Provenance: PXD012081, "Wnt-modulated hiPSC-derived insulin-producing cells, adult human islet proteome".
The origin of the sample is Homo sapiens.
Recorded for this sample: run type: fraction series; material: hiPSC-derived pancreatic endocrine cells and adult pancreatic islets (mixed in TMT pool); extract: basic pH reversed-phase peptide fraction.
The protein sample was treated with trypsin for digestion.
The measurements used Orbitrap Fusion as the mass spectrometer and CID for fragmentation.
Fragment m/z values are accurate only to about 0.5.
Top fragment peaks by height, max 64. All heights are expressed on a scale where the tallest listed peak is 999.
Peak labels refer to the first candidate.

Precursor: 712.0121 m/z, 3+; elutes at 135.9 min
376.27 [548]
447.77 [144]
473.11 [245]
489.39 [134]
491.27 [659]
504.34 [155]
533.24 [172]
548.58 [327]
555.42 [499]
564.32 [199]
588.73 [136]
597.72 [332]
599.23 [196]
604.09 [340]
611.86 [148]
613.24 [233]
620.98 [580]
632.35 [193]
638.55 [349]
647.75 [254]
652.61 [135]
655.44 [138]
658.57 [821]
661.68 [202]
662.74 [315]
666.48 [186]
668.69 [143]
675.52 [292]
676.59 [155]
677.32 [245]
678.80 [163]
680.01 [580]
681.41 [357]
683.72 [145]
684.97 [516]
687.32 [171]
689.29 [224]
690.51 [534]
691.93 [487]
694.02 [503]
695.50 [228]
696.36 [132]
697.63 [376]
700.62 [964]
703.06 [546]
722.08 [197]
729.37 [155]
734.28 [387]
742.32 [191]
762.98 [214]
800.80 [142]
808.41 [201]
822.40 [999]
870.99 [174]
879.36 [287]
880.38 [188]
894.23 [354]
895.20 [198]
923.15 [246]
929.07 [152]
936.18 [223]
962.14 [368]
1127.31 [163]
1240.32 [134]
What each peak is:
  700.62 b11++
  491.27 y2+ or b3+
  620.98 b10++
  376.27 y1+
  555.42 b9-H2O++
  691.93 b11-H2O++
  734.28 y4+
  894.23 y5+
  604.09 b4+
  879.36 b7+
  473.11 b3-H2O+ or y2-H2O+
  677.32 y3+
  564.32 b9++
  895.20 y5+ 13C
  880.38 b7+ 13C
  870.99 b14-H2O++
  1127.31 b9+
  729.37 b12++
  504.34 y6++
  611.86 b10-H2O++
  447.77 y5++
Candidate: (tmt)-GM(ox)GLSMGTM(ox)IC(cam)GWDK(tmt), probability 50%; or (tmt)-GMGLSM(ox)GTM(ox)IC(cam)GWDK(tmt), probability 40%; or (tmt)-GM(ox)GLSM(ox)GTMIC(cam)GWDK(tmt), probability 10%
Too few site-determining ions to place the modification firmly.
Measured neutral mass: 2133.014 Da